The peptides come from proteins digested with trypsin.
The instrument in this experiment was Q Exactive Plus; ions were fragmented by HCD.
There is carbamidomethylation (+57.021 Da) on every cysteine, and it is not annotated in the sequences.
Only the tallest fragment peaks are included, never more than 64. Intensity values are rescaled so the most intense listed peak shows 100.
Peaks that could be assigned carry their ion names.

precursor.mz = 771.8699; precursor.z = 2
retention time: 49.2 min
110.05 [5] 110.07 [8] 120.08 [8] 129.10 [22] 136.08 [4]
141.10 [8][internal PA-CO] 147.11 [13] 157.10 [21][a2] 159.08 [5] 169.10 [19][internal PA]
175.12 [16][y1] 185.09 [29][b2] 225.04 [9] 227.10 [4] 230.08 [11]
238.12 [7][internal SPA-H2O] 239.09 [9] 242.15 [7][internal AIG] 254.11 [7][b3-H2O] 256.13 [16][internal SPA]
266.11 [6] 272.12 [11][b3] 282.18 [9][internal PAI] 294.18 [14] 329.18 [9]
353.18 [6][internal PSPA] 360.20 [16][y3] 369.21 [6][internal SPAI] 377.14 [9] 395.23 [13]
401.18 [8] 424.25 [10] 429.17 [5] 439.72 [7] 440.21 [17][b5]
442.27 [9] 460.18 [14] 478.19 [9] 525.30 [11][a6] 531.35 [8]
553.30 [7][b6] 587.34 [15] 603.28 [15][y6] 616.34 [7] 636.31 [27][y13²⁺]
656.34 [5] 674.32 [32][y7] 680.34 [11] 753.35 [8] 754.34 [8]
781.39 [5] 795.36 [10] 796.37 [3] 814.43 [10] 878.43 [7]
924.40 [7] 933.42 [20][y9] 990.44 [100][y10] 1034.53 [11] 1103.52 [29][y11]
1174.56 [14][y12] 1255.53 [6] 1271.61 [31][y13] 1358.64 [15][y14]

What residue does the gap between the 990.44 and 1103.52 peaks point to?
The residue mass of leucine or isoleucine (L/I) is 113.08, which matches the gap of 113.08.

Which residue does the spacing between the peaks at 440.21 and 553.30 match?
The step is 113.09; leucine or isoleucine (L/I) has residue mass 113.08 and matches it.

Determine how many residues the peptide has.
It has 16 residues.

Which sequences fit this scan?
SPSPAIGCVAGADANR
Conf.: 99%

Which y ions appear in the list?
y1, y3, y6, y7, y9, y10, y11, y12, y13 and y14.

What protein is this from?
Hyccin (Hycc1, Q6P9N1), residues 465 to 480.

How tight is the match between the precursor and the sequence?
Against the calculated m/z of 771.8701, the error is -0.3 ppm.